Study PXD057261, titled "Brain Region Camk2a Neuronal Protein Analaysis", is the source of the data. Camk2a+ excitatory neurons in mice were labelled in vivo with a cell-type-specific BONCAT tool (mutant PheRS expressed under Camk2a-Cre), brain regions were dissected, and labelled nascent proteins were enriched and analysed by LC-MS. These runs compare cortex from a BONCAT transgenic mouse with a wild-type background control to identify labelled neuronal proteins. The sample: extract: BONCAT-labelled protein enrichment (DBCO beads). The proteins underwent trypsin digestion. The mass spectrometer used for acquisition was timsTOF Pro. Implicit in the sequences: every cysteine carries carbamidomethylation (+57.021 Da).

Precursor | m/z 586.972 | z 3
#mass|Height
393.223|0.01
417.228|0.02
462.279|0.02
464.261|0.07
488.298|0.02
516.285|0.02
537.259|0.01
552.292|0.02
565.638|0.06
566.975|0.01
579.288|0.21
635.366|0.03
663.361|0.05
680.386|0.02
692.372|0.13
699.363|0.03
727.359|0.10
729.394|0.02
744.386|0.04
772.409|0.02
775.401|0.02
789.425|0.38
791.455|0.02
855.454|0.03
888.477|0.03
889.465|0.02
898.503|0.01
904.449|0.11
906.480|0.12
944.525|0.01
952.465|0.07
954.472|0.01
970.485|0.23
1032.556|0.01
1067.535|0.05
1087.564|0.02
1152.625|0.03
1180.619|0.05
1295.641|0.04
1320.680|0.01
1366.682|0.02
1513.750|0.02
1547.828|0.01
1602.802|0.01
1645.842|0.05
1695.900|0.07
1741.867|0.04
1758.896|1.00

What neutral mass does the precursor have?
Neutral mass: 1757.894 Da; formula: (m/z − 1.00728) × 3.

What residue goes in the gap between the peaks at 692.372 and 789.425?
The distance between the peaks is 97.053, which fits the residue mass of proline (P), 97.053.

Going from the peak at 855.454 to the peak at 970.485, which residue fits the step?
With a residue mass of 115.027, aspartate (D) matches the gap of 115.031.

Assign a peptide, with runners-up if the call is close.
RLM[+15.9949]YFKDPLDAFAR
Probability: 99%

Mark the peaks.
393.223 is y3, 417.228 is b3, 464.261 is y4, 565.638 is precursor-CH4SO+++, 579.288 is y5, 663.361 is b5-CH4SO, 692.372 is y6, 699.363 is a5, 727.359 is b5, 789.425 is y7, 791.455 is b6-CH4SO, 855.454 is b6, 904.449 is y8, 906.480 is b7-CH4SO, 952.465 is b7-H2O, 970.485 is b7, 1032.556 is y9, 1067.535 is b8, 1152.625 is a9, 1180.619 is b9, 1295.641 is b10, 1366.682 is b11, 1513.750 is b12, 1602.802 is y13, 1758.896 is precursor

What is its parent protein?
ArfGAP with dual PH domains 1 (Adap1, E9PY16), residues 281 to 294.